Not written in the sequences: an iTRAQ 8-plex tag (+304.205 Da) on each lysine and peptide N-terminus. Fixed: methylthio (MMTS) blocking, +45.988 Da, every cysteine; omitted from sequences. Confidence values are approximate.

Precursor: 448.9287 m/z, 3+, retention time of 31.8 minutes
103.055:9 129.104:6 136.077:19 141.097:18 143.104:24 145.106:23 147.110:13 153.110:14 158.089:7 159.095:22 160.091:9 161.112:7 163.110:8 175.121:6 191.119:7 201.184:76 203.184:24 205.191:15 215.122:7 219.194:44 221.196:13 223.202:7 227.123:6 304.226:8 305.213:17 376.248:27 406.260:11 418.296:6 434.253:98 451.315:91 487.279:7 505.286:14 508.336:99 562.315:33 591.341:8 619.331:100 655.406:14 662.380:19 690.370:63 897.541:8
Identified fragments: y1 at 451.32, y2 at 508.34, y3 at 655.41, b1 at 434.25, b2 at 505.29, b3 at 562.32, b4 at 619.33, b5 at 690.37, b2-H2O at 487.28, a1 at 406.26, a4 at 591.34, intact tag at 305.21
Proposed peptides: {"EAGGAFGK": 0.99}
Modified residues: only the fixed ones | Precursor error: -1.2 ppm | Matched intensity: 55% | Bonds covered: 7 of 7 | Order not shown by the fragments: none

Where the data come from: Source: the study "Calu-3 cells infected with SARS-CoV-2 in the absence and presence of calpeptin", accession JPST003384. Sample from Homo sapiens. Sample conditions: strain: Calu-3; material: cells. The proteins were cleaved with trypsin. Instrument for these spectra: TripleTOF 5600.